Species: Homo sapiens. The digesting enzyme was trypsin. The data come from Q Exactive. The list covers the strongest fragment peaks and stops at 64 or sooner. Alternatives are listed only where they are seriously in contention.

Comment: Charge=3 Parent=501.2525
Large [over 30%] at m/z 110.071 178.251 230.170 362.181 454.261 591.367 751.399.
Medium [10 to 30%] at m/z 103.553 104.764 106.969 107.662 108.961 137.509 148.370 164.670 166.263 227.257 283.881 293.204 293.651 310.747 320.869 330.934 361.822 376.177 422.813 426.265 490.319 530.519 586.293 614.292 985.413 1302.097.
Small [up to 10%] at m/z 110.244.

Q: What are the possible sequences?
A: (+229.16)-SHC(+57.02)HC(+57.02)TNK(+229.16) (prob. 99%)

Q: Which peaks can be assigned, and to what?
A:
490.32 → y2 +NK(+229.16)
591.37 → y3 +T
751.40 → y4 +C(+57.02)
454.26 → b2 +(+229.16)-SH
614.29 → b3 +C(+57.02)
376.18 → b4(2+) +H
426.27 → a2
586.29 → a3
110.07 → imm(H)
230.17 → whole tag

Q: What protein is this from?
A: Probable JmjC domain-containing histone demethylation protein 2C (JMJD1C, Q15652), residues 1931 to 1938.

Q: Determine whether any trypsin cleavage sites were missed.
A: Zero.